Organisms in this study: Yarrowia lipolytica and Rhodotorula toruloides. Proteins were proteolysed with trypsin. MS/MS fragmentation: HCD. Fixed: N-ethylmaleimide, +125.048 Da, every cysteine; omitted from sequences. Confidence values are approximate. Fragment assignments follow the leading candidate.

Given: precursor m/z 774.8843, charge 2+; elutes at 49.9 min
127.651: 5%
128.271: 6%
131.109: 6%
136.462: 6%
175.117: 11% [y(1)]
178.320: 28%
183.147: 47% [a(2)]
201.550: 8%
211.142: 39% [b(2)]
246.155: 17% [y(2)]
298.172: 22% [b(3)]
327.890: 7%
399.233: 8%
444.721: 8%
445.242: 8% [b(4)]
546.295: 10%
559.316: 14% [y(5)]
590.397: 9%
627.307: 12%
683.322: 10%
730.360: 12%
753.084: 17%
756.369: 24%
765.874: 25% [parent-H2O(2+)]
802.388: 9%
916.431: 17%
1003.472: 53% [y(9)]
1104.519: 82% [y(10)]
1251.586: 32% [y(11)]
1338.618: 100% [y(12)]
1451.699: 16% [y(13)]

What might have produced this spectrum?
PLSFTSNQDEAIAR
Confidence: high
Other candidates: none close